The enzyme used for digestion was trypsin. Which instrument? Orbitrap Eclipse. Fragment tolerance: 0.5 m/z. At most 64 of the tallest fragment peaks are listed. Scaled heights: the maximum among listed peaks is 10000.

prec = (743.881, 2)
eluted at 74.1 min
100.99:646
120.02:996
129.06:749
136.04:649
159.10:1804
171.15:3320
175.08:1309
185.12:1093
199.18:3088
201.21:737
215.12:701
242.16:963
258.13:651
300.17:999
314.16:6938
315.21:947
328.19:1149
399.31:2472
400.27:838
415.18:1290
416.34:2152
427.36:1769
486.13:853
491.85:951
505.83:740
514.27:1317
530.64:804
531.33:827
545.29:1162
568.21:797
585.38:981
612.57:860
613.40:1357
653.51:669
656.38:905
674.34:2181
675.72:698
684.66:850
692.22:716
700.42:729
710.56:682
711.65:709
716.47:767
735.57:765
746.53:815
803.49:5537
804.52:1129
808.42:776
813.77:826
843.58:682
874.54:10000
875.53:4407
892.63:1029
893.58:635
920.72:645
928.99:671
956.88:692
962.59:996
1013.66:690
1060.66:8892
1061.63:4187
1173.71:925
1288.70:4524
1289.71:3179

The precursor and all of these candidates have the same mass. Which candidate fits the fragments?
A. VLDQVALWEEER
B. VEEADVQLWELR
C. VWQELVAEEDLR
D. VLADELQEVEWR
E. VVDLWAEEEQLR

E, peptide VVDLWAEEEQLR. Ion matches (b and y): 2 for A, 2 for B, 3 for C, 2 for D and 16 for E.

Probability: 0.99
Assigned peaks: 874.54 y7, 1060.66 y8, 314.16 b3, 803.49 y6, 1288.70 y10, 875.53 y7 isotope, 1061.63 y8 isotope, 171.15 a2, 1289.71 y10 isotope, 199.18 b2, 399.31 a4 or y3-17, 674.34 y5, 416.34 y3, 159.10 Imm-W, 427.36 b4, 613.40 b5, 175.08 y1, 545.29 y4, 804.52 y6 isotope, 585.38 a5, 1173.71 y9, 656.38 y5-18